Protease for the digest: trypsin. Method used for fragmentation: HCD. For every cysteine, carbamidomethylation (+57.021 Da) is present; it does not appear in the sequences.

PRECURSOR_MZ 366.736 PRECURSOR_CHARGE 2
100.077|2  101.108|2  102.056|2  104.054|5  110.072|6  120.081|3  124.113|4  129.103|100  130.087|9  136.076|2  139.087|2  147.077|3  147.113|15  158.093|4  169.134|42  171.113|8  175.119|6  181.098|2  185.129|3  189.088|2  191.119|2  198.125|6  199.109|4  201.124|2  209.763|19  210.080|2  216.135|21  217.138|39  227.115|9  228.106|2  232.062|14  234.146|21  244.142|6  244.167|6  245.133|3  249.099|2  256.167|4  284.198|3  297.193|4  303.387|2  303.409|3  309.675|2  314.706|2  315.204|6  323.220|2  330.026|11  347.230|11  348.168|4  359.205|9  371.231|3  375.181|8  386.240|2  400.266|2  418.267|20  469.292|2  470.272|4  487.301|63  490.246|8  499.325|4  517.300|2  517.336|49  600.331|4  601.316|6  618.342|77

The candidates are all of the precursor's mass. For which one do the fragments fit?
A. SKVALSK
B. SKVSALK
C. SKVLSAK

Final answer: A, SKVALSK. For the b and y ions, the match counts are 10 for A, 6 for B and 6 for C.

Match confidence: 99%
What each peak is: 101.11 imm(K), 129.10 y1-H2O, 130.09 y1-NH3, 147.11 y1, 198.13 b2-H2O, 199.11 b2-NH3, 201.12 y4-NH3^2, 216.14 b2, 234.15 y2, 284.20 int(VAL), 297.19 b3-H2O, 314.71 y6-NH3^2, 315.20 b3, 323.22 y6^2, 347.23 y3, 371.23 int(VALS), 386.24 b4, 418.27 y4, 499.33 b5, 517.34 y5